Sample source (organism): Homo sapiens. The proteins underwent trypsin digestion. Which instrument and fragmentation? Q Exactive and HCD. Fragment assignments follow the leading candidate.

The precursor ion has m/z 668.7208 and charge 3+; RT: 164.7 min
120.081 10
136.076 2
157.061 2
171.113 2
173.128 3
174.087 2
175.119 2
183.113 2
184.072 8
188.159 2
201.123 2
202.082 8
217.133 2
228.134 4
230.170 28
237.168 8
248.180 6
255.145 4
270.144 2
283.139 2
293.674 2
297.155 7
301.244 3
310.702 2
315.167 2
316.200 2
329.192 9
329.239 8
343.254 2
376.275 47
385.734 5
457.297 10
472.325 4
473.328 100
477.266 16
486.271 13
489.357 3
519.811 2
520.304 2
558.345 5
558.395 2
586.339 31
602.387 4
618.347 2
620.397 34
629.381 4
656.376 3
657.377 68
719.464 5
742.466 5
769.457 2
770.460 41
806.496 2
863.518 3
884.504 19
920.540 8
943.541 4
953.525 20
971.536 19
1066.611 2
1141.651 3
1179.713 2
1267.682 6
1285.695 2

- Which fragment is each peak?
  120.081: imm F
171.113: internal LG
173.128: internal SL-CO
174.087: internal NS-CO
183.113: internal SL-H2O
184.072: internal NS-H2O
201.123: internal SL
202.082: internal NS
228.134: internal IN
230.170: intact tag
237.168: y(2)++
297.155: internal INS-H2O
301.244: a(1)+
310.702: y(3)++
315.167: internal INS
329.239: b(1)+
376.275: y(1)+
457.297: b(2)+
473.328: y(2)+
558.345: a(3)+
586.339: b(3)+
602.387: y(3)-H2O+
620.397: y(3)+
629.381: a(4)+
657.377: b(4)+
719.464: y(4)+
742.466: a(5)+
770.460: b(5)+
806.496: y(5)+
863.518: y(6)+
884.504: b(6)+
920.540: y(7)+
943.541: a(7)+
953.525: b(7)-H2O+
971.536: b(7)+
1066.611: b(8)-H2O+
1141.651: b(9)+
1267.682: b(11)-H2O+
1285.695: b(11)+

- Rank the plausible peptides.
  1. (+229.16)-VQEAINSLGGSVFPK(+229.16) - 99%